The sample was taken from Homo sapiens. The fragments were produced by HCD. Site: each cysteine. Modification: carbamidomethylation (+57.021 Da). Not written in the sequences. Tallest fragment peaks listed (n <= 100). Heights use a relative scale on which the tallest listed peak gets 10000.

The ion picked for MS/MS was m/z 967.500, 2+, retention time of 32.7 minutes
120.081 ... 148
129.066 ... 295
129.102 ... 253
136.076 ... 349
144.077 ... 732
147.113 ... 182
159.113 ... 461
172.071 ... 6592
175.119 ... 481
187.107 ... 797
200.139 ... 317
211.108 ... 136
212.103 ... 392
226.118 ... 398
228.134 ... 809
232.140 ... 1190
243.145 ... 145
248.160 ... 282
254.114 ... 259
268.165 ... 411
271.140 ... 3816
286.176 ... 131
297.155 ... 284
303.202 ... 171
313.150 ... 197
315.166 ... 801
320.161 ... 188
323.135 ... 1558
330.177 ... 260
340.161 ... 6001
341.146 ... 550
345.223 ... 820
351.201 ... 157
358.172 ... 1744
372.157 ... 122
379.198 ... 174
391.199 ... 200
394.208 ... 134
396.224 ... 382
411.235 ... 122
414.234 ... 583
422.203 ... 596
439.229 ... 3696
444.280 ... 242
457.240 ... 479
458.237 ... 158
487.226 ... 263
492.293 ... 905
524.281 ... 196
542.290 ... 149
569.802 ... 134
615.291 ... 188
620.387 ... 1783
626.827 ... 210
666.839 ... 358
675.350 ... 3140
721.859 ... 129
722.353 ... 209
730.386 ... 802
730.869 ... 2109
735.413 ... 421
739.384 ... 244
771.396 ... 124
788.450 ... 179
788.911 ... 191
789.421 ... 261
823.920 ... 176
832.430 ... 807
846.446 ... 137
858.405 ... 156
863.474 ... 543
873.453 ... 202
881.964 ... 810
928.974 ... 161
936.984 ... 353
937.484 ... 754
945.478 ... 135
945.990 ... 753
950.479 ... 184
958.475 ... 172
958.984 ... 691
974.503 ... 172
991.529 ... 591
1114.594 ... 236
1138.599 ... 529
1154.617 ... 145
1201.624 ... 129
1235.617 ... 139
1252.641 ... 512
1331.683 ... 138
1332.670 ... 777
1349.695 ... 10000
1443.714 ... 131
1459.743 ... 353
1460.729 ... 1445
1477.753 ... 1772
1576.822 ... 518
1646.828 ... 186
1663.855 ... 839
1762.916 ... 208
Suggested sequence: (+43.01)-QVSVQPNFQQDKFLGR
Assignment confidence: 99%
Modified residues: carbamylation on the N-terminus; Organism: Homo sapiens; Neutral mass: 1932.985 Da; Stretches of unproven order: none
Fragment annotation:
175.119	y1
232.140	y2
345.223	y3
492.293	y4
620.387	y5
735.413	y6
863.474	y7
991.529	y8
1138.599	y9
569.802	y9^2
1252.641	y10
626.827	y10^2
1349.695	y11
675.350	y11^2
1477.753	y12
739.384	y12^2
1576.822	y13
788.911	y13^2
1663.855	y14
832.430	y14^2
1762.916	y15
881.964	y15^2
172.071	b1
271.140	b2
358.172	b3
457.240	b4
721.859	b12^2
846.446	y7-NH3
974.503	y8-NH3
1235.617	y10-NH3
1331.683	y11-H2O
1332.670	y11-NH3
666.839	y11-NH3^2
1459.743	y12-H2O
1460.729	y12-NH3
730.869	y12-NH3^2
1646.828	y14-NH3
823.920	y14-NH3^2
873.453	y15-NH3^2
254.114	b2-NH3
340.161	b3-H2O
341.146	b3-NH3
439.229	b4-H2O
144.077	a1
243.145	a2
330.177	a3
958.984	precursor-NH3^2
159.113	internal-VS-CO
187.107	internal-VS
200.139	internal-VQ-CO
212.103	internal-PN
226.118	internal-QP
228.134	internal-VQ
268.165	internal-VSV-H2O
286.176	internal-VSV
297.155	internal-SVQ-H2O
315.166	internal-SVQ
391.199	internal-DKF
414.234	internal-VSVQ
487.226	internal-QPNF
615.291	internal-PNFQQ
120.081	immonium F